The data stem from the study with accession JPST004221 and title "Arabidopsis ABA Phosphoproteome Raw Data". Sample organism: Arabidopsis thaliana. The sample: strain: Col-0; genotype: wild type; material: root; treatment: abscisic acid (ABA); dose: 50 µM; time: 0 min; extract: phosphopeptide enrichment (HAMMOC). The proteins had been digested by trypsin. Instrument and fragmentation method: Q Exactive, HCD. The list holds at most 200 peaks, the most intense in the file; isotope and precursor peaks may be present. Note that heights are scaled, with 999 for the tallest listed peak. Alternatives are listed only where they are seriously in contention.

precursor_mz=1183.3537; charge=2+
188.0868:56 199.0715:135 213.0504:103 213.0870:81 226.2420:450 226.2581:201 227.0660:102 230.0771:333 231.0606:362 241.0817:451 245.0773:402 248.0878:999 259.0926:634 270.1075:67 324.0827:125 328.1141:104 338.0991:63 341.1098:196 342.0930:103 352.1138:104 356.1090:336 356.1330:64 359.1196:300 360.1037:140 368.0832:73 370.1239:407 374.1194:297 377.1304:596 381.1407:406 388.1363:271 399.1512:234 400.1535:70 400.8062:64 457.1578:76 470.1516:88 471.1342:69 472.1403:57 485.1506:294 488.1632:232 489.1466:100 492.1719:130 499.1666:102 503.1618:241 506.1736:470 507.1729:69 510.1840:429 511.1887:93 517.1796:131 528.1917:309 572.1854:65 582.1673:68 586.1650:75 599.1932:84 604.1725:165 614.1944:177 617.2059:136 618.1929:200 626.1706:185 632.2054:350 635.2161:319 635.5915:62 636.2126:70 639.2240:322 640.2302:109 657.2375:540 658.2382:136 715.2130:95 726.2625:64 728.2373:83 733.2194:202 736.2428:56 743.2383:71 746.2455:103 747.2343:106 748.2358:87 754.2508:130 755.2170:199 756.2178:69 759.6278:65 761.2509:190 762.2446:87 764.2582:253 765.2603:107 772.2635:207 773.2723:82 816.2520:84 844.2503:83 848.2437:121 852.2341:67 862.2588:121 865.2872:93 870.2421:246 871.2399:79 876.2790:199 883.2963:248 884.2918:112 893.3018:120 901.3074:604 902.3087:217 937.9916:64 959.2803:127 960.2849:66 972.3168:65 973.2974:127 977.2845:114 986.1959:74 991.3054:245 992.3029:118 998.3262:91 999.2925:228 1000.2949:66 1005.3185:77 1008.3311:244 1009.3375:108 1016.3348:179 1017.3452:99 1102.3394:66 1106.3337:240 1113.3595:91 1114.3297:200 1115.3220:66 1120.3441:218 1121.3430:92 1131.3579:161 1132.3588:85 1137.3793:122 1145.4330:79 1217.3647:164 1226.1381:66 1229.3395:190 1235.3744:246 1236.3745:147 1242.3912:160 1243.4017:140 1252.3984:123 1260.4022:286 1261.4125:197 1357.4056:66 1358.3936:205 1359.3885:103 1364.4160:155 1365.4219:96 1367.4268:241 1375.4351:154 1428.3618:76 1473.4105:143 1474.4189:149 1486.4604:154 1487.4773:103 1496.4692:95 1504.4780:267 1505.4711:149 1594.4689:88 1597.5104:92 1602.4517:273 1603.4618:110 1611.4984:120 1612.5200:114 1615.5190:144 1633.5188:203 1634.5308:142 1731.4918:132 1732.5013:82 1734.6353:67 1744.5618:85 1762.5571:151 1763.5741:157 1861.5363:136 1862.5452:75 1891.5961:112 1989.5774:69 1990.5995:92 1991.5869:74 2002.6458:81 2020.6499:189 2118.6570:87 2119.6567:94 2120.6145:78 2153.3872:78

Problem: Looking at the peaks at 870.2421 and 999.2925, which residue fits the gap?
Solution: With a residue mass of 129.0426, glutamate (E) matches the gap of 129.0504.

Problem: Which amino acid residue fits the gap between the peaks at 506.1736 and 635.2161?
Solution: The two peaks differ by 129.0425; this matches glutamate (E), residue mass 129.0426.

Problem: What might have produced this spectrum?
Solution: EAS(+79.97)EEEDEDDEDEEEEEDN, probability 85%; or AES(+79.97)EEEDEDDEDEEEEEDN, probability 10%
These differ by one swap of neighbours.

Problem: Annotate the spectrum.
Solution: 227.07 int(ED-18), 230.08 y2-18, 231.06 y2-17, 241.08 int(EE-18), 245.08 int(ED), 248.09 y2, 259.09 int(EE), 270.11 b3-98, 356.11 int(EED-18), 359.12 y3-18, 360.10 y3-17, 368.08 b3, 370.12 int(EEE-18), 374.12 int(EED), 377.13 y3, 388.14 int(EEE), 399.15 b4-98, 400.15 b4-98 isotope, 488.16 y4-18, 489.15 y4-17, 503.16 int(EEED), 506.17 y4, 507.17 y4 isotope, 517.18 int(EEEE), 528.19 b5-98, 617.21 y5-18, 618.19 y5-17, 626.17 b5, 635.22 y5, 657.24 b6-98, 658.24 b6-98 isotope, 746.25 y6-18, 747.23 y6-17, 748.24 y6-17 isotope, 755.22 b6, 756.22 b6 isotope, 764.26 y6, 765.26 y6 isotope, 772.26 b7-98, 773.27 b7-98 isotope, 852.23 b7-18, 870.24 b7, 871.24 b7 isotope, 876.28 y7-17, 893.30 y7, 901.31 b8-98, 902.31 b8-98 isotope, 991.31 y8-17, 992.30 y8-17 isotope, 999.29 b8, 1000.29 b8 isotope, 1008.33 y8, 1009.34 y8 isotope, 1016.33 b9-98, 1017.35 b9-98 isotope, 1120.34 y9-17, 1121.34 y9-17 isotope, 1131.36 b10-98, 1132.36 b10-98 isotope, 1137.38 y9, 1229.34 b10, 1235.37 y10-17, 1236.37 y10-17 isotope, 1252.40 y10, 1260.40 b11-98, 1261.41 b11-98 isotope, 1358.39 b11, 1359.39 b11 isotope, 1367.43 y11, 1375.44 b12-98, 1473.41 b12, 1474.42 b12 isotope, 1496.47 y12, 1504.48 b13-98, 1505.47 b13-98 isotope, 1594.47 y13-17, 1602.45 b13, 1603.46 b13 isotope, 1611.50 y13, 1633.52 b14-98, 1634.53 b14-98 isotope, 1731.49 b14, 1732.50 b14 isotope, 1762.56 b15-98, 1763.57 b15-98 isotope, 1891.60 b16-98, 1989.58 b16, 2020.65 b17-98

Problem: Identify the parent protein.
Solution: Translation initiation factor eIF2B subunit epsilon (At2g34970, O64760), residues 712 to 730.

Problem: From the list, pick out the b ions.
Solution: b3, b5, b6, b7, b8, b10, b11, b12, b13, b14 and b16.